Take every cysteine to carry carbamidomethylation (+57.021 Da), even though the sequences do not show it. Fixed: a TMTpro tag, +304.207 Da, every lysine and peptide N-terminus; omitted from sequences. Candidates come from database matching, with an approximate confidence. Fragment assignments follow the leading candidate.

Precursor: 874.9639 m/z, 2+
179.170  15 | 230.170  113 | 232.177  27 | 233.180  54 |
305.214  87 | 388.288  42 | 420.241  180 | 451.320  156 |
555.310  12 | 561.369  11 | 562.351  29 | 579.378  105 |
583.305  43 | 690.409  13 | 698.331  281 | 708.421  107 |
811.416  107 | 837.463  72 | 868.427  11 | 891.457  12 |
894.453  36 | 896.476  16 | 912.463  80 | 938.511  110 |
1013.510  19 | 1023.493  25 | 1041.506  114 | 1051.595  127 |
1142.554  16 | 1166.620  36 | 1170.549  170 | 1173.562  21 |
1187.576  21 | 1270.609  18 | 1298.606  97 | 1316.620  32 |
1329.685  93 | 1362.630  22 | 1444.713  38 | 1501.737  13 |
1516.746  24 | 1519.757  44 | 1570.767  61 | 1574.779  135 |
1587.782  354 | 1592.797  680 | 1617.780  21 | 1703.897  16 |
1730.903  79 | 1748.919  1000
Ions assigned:
451.320 → y1
579.378 → y2
708.421 → y3
837.463 → y4
938.511 → y5
1051.595 → y6
1166.620 → y7
1329.685 → y8
420.241 → b1
583.305 → b2
698.331 → b3
811.416 → b4
912.463 → b5
1041.506 → b6
1170.549 → b7
1298.606 → b8
561.369 → y2-H2O
562.351 → y2-NH3
690.409 → y3-H2O
894.453 → b5-H2O
1023.493 → b6-H2O
555.310 → a2
1013.510 → a6
1142.554 → a7
1270.609 → a8
1748.919 → precursor
305.214 → tag ion
Best hit: DYDLTEEQK
Reliability: 99%
Mods: only the fixed ones
Error: +0.4 ppm
Matched intensity: 63%
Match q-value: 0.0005
Protein match: Protein archease (ZBTB8OS, A0A9F5J2D2)
Position in protein: 7-15
Neutral mass: 1747.913 Da

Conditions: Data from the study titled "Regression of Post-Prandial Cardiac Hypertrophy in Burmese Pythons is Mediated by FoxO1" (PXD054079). Species of origin: Python bivittatus. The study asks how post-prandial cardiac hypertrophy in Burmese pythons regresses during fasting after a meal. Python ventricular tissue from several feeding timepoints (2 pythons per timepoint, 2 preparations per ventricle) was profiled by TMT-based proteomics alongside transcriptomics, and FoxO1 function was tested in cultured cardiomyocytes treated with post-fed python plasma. Protease for the digest: trypsin. Measurements were performed with Q Exactive HF-X as the instrument. Note that fragments of known charge are reported as if singly charged.